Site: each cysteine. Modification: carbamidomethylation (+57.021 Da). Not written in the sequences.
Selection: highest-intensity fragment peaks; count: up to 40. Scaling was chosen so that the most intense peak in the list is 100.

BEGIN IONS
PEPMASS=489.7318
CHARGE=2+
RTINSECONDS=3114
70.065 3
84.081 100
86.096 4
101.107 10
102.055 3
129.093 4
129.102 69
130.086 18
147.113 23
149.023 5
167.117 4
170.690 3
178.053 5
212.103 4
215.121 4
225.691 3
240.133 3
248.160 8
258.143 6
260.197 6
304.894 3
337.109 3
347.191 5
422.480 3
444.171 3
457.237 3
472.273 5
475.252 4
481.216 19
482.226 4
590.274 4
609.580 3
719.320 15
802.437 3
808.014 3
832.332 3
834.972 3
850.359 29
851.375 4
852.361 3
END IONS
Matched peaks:
84.081 → Imm-K-17
101.107 → a1
102.055 → Imm-E
129.102 → y1-18
130.086 → y1-17
147.113 → y1
258.143 → y2-18
347.191 → y3
444.171 → internal-EDQA
457.237 → y4-18
475.252 → y4
481.216 → prec-17^2
590.274 → y5
719.320 → y6
850.359 → y7
Proposed sequence: KMEDQAEK
Chance of being right: 0.99
Mass error: +0.3 ppm; Bond coverage: 6 of 7; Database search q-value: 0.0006; Neutral mass: 977.449 Da; Residues the ladder does not order: A6-E7

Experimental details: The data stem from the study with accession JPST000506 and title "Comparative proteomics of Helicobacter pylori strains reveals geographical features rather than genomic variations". Recorded for this sample: organism: Helicobacter pylori. Cleavage enzyme: trypsin.